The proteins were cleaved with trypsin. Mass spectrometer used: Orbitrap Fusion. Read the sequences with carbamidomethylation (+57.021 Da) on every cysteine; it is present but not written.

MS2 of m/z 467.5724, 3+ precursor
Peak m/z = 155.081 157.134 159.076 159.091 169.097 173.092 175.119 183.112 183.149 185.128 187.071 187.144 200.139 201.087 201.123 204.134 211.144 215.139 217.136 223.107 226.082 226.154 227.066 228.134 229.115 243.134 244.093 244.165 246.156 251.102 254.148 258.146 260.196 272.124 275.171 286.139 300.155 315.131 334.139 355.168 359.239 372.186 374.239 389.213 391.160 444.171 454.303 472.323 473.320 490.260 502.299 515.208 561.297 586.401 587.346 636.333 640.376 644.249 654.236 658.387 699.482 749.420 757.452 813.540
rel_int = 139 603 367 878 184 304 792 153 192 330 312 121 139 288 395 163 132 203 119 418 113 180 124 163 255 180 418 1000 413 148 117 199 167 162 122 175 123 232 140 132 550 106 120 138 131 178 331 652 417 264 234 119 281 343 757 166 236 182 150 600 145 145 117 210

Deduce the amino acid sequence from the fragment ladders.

The precursor ion (m/z 467.5724, charge 3+) has a neutral mass of 1399.695 Da.

y ladder, read from the C-terminal end, beginning with water plus a proton (19.018):
y1 175.119: +156.101 = R
y2 246.156: +71.037 = A
y3 359.239: +113.083 = L/I
y4 472.323: +113.084 = L/I
y5 587.346: +115.023 = D
y6 658.387: +71.041 = A
y7 757.452: +99.065 = V
Whole peptide (MH+) minus the last y ion: 643.25 = a gap, not read here

The b-ion series, read from the N-terminus, with a start of 1.007 (one proton):
b2 244.093: +243.086 = a gap (could be D + Q, or E + N, or G + W, in either order)
b3 315.131: +71.038 = A
b4 444.171: +129.040 = E
b5 515.208: +71.037 = A
b6 644.249: +129.041 = E

Result: <gap 243.086>AEAEVADLLAR, incomplete where a mass is shown. L stands for leucine or isoleucine, which have the same mass.

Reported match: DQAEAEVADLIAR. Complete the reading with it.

The gap of 243.086 is DQ, calculated 243.086.
Its calculated mass is 1399.694 Da, and the precursor gives 1399.695.

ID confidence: secure, 99%
Interpreted peaks: y1+ (175.119) | y5+ (587.346) | y4+ (472.323) | y6+ (658.387) | y3+ (359.239) | b2+ (244.093) | y2+ (246.156) | y6-H2O+ (640.376) | b3+ (315.131) | b6+ (644.249) | b4+ (444.171) | int VAD (286.139) | int AEA (272.124) | b2-NH3+ (227.066) | b5+ (515.208) | y7+ (757.452) | b2-H2O+ (226.082)
Likely also present: GELDGLNLIGLKR, charge 3, m/z 466.61; its peaks: b2+ (187.071) | b3+ (300.155) | y4+ (473.320) | y5+ (586.401) | y6+ (699.482)